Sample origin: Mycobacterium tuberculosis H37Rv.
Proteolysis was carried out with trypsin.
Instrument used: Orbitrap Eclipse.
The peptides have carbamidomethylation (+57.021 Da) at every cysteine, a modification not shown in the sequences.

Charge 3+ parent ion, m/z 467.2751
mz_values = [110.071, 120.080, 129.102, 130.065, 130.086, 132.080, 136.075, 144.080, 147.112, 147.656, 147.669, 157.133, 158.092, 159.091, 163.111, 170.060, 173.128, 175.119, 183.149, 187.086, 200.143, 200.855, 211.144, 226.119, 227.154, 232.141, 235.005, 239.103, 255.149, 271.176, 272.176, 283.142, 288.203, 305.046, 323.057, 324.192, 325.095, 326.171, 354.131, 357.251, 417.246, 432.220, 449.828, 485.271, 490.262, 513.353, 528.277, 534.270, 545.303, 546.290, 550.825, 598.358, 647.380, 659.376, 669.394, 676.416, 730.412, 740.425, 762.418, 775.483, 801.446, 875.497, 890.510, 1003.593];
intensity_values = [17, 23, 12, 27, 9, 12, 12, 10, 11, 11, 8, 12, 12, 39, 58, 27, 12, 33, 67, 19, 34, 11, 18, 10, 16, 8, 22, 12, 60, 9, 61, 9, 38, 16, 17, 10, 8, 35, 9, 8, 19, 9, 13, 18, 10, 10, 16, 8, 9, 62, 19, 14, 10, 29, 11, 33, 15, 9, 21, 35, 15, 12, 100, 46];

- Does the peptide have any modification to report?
  None.

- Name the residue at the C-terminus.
  Lysine, K.

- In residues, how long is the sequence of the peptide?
  Residue count: 11.

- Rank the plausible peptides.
  WLPLDVYRPLK [99%]

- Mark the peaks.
  129.102	y1-H2O
130.086	y1-NH3
136.075	imm Y
147.112	y1
159.091	imm W
272.176	a2
326.171	PLD internal
357.251	y3
513.353	y4
534.270	DVYR internal
550.825	y9^2
598.358	y10-H2O^2
676.416	y5
775.483	y6
890.510	y7
1003.593	y8

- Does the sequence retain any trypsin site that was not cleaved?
  Missed sites: 0.

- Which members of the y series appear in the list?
  y1, y3, y4, y5, y6, y7, y8 and y9.